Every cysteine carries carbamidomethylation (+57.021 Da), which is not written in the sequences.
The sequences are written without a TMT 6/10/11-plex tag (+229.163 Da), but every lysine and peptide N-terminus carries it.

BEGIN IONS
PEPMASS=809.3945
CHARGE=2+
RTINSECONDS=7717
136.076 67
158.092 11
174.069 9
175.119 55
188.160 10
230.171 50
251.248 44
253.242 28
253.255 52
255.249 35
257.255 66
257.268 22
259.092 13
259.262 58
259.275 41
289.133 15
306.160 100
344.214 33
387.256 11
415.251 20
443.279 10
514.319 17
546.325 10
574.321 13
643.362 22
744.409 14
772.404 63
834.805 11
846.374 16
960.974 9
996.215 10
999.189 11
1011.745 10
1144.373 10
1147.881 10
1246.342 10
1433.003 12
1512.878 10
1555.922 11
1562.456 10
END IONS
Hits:
1. NAVEEYVYDMR | high
Formula: C68[13C]4H109N16[15N]O23S
Theoretical neutral mass: 1616.7707 Da
Error: +2.3 ppm
Intensity explained: 49%
Backbone bonds with an ion: 7 of 10
Protein: Heat shock 70kDa protein 4 (MGAL_10B001456, A0A8B6HQH7)
Position in protein: 628-638
Taxon: Mytilus galloprovincialis
Measured neutral mass: 1616.774 Da
Order not fixed by the main ion series: Y6-D9
Peak labels:
- y1, 175.119
- y2, 306.160
- y6, 846.374
- b1, 344.214
- b2, 415.251
- b3, 514.319
- b4, 643.362
- b5, 772.404
- y1-NH3, 158.092
- y2-NH3, 289.133
- a2, 387.256
- a5, 744.409
- int EE, 259.092
- imm(Y), 136.076
- intact tag, 230.171

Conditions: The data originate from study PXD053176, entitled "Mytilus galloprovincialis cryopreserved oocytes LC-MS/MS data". Origin (species): Mytilus galloprovincialis. Recorded for this sample: material: oocytes; multiplexed conditions: seawater control, DMSO 1.5 M, ethylene glycol 1.5 M, each cryoprotectant with flash freezing or monitored slow freezing; fraction: 2. Proteins were subjected to digestion with trypsin. Tandem mass spectra were obtained on LTQ Orbitrap Elite.